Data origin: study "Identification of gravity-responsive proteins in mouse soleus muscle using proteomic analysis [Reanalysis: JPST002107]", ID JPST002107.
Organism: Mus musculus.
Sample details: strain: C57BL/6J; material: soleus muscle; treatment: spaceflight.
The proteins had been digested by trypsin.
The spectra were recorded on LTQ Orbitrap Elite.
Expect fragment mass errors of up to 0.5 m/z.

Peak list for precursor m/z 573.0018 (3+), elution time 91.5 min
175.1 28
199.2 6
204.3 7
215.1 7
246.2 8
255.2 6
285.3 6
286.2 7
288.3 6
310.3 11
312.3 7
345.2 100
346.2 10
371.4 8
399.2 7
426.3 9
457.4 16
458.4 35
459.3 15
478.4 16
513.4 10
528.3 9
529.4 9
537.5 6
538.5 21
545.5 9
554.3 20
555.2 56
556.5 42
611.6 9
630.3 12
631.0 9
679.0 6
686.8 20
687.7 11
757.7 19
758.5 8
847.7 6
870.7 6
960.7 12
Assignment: [Carbamidomethyl]-LHAVPSQGLWLLGLR, possible, 60%; LH[Carbamidomethyl]AVPSQGLWLLGLR, unlikely, 15%
Localization is not certain.
Precursor neutral mass: 1715.984 Da
Peak assignments (first sequence): 175.1 is y1 | 288.3 is y2 | 345.2 is y3 | 458.4 is y4 | 478.4 is b4 | 528.3 is y9²⁺ | 611.6 is y11-H2O²⁺ | 630.3 is b11²⁺ | 686.8 is b12²⁺ | 757.7 is y6 | 758.5 is y6 isotope | 847.7 is b8 | 870.7 is y7 | 960.7 is b9